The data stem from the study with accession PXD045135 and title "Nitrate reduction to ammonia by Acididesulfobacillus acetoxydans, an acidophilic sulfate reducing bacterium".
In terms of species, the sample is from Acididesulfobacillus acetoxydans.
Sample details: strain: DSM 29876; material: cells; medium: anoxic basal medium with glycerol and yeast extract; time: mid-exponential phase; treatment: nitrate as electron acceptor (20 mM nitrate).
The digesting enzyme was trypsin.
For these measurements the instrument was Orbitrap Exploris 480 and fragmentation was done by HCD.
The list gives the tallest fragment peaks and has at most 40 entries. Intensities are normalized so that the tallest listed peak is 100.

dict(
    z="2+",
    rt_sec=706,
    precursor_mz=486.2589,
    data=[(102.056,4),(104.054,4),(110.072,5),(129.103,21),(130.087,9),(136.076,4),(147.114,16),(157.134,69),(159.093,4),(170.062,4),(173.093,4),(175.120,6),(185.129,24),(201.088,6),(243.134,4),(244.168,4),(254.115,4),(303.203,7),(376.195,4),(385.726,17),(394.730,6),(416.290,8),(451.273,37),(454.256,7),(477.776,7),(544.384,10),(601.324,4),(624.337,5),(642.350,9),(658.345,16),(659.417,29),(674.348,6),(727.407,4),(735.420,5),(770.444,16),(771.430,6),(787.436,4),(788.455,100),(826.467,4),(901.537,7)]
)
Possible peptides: {"EALGFAAHR": "90%"}
Elemental formula: C43H66N14O12
Mass error: +4.9 ppm
Cleavages seen: 5 of 8
Protein: ATP-dependent Clp protease ATP-binding subunit signature (DEACI_0692, A0A8S0VVS2)
Protein positions: 677-685
Organism: Acididesulfobacillus acetoxydans
Neutral mass: 970.503 Da
Residues the ladder does not order: E1-A2, A6-H8
Fragment matches:
mz,ion
102.056,a1
110.072,imm. H
173.093,a2
175.120,y1
201.088,b2
454.256,y4
601.324,y5
658.345,y6
771.430,y7
Likely also present: ALEDKLGVK (2+), giving y1 147.114, b2 185.129, y3 303.203, y4 416.290, y5 544.384, b7 727.407, y7 788.455, b8 826.467, y8 901.537